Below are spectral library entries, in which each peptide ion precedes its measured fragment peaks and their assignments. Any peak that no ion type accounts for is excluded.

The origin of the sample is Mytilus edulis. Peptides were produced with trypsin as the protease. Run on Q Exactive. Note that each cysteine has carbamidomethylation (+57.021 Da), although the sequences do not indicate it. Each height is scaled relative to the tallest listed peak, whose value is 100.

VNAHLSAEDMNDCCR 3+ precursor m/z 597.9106
133.042 <4> imm(C(cam))
158.092 <8> y1-17
175.118 <24> y1
209.103 <9> AH internal
214.118 <8> b2
223.154 <8> HL-28 internal
245.076 <4> ED internal
251.149 <15> HL internal
318.121 <12> y2-17
322.185 <7> AHL internal
323.145 <12> NAH internal
335.148 <16> y2
338.181 <4> b7-18(2+)
394.219 <21> a4
422.212 <40> b4
436.228 <7> NAHL internal
478.151 <9> y3-17
495.178 <68> y3
507.304 <15> a5
535.297 <35> b5
604.315 <10> b6-18
605.308 <4> b6-17
610.204 <61> y4
622.332 <17> b6
665.372 <3> a7
675.352 <15> b7-18
693.362 <13> b7
707.219 <36> y5-17
724.242 <100> y5
822.409 <17> b8
855.287 <15> y6
919.421 <13> b9-18
937.434 <55> b9
953.289 <8> y7-17
970.312 <11> y7
Assignment confidence: very high

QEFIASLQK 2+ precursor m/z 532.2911
84.044 <31> imm(E-18)
84.081 <20> imm(K-17)
86.096 <100> imm(L/I)
101.071 <27> a1
102.055 <7> imm(E)
120.080 <75> imm(F)
129.102 <27> y1-18
130.086 <14> y1-17
147.112 <18> y1
173.127 <6> SL-28 internal
185.127 <4> IA internal
201.123 <12> SL internal
230.112 <13> a2
233.163 <15> FI-28 internal
240.097 <17> b2-18
241.080 <10> b2-17
242.148 <8> LQ internal
254.148 <9> IAS-18 internal
257.159 <14> y2-18
258.107 <9> b2
258.143 <25> y2-17
261.157 <4> FI internal
272.157 <5> IAS internal
275.170 <16> y2
329.179 <3> SLQ internal
387.164 <14> b3-18
388.147 <9> b3-17
388.253 <9> y3
400.217 <5> ASLQ internal
405.172 <5> b3
475.284 <21> y4
500.248 <8> b4-18
523.285 <11> parent-18(2+)
528.310 <3> y5-18
529.289 <7> y5-17
546.322 <46> y5
571.284 <9> b5-18
658.314 <11> b6-18
659.403 <16> y6
806.474 <15> y7
Assignment confidence: very high

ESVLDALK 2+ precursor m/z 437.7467
72.081 <100> imm(V)
84.044 <17> imm(E-18)
84.081 <13> imm(K-17)
86.096 <89> imm(L/I)
88.039 <5> imm(D)
102.055 <12> a1
129.102 <22> y1-18
130.086 <18> y1-17
147.112 <35> y1
159.075 <2> DA-28 internal
159.112 <9> SV-28 internal
185.164 <6> VL-28 internal
187.070 <6> DA internal
187.106 <5> SV internal
189.086 <5> a2
199.071 <11> b2-18
201.123 <31> LD-28 internal
213.159 <2> VL internal
217.079 <4> b2
229.118 <14> LD internal
242.184 <2> y2-18
260.195 <20> y2
298.138 <4> b3-18
300.154 <23> LDA internal
328.185 <6> VLD internal
331.232 <22> y3
399.223 <2> VLDA internal
411.223 <4> b4-18
413.236 <1> LDAL internal
428.248 <1> y4-18
446.259 <43> y4
559.343 <49> y5
658.408 <12> y6
745.439 <2> y7
Assignment confidence: very high

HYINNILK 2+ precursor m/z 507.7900
84.081 <39> imm(K-17)
86.097 <100> imm(L/I)
87.055 <9> imm(N)
110.071 <74> imm(H)
129.102 <53> y1-18
130.086 <22> y1-17
136.075 <47> imm(Y)
147.112 <29> y1
228.133 <4> IN internal
260.197 <9> y2
273.134 <16> a2
301.128 <15> b2
342.175 <6> INN internal
396.201 <5> b3-18
414.211 <7> b3
505.240 <6> YINN internal
528.253 <10> b4
642.297 <28> b5
714.452 <8> y6
727.387 <3> a6
755.382 <9> b6
877.509 <6> y7
Assignment confidence: very high

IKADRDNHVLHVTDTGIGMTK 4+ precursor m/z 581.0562
237.133 <17> HV internal
248.160 <47> y2
251.148 <24> LH internal
350.217 <19> HVL internal
436.221 <76> y4
462.224 <18> y9(2+)
475.741 <29> b8(2+)
525.277 <45> b9(2+)
571.291 <21> y11-18(2+)
606.327 <43> y6
650.348 <45> b11(2+)
694.011 <32> y19(3+)
707.375 <57> y7
803.399 <22> y15-17(2+)
822.399 <51> y8
886.954 <21> b16(2+)
905.441 <25> y9-18
923.447 <100> y9
950.474 <17> b8
1022.523 <54> y10
1049.536 <34> b9
1159.580 <25> y11
1162.621 <35> b10
Assignment confidence: very high